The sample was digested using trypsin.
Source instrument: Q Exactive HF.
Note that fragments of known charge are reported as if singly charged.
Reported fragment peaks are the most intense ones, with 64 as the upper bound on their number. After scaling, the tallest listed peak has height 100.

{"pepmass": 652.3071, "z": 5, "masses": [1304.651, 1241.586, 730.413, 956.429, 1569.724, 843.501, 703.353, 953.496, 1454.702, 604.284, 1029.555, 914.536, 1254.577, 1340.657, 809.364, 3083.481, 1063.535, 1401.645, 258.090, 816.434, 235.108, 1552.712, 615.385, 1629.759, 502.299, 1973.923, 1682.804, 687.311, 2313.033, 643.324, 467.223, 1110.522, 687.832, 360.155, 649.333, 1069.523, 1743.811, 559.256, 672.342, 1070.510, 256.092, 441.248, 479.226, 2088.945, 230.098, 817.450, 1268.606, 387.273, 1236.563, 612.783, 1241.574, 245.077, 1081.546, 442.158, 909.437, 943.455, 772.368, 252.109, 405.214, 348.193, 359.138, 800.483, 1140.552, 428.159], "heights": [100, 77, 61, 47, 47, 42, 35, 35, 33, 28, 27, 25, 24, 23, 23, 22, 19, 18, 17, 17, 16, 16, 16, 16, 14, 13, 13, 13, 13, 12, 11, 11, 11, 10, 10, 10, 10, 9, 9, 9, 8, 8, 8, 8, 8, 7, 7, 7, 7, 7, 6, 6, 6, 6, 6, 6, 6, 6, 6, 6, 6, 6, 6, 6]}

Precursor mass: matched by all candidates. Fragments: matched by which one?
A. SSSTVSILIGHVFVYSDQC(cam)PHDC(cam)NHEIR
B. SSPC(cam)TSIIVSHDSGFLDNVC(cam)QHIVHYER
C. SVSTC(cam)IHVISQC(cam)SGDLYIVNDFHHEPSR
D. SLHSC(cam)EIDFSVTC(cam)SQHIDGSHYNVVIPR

B: SSPC(cam)TSIIVSHDSGFLDNVC(cam)QHIVHYER. Matched b and y ions stand at 3 for A, 15 for B, 2 for C and 0 for D.

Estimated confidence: very strong, 99%
Peak assignments: 258.090 is internal PC(cam), 359.138 is internal PC(cam)T, 405.214 is internal SGFL, 467.223 is y3+, 559.256 is internal PC(cam)TSI, 604.284 is y4+, 612.783 is y9-NH3++, 672.342 is internal PC(cam)TSII, 703.353 is y5+, 816.434 is y6+, 953.496 is y7+, 1063.535 is y8-H2O+, 1081.546 is y8+, 1241.586 is y9+, 1254.577 is y21-NH3++, 1340.657 is y10+, 1454.702 is y11+, 1552.712 is y12-NH3+, 1569.724 is y12+, 1682.804 is y13+, 1973.923 is y16+, 2088.945 is y17+, 2313.033 is y19+, 3083.481 is y26+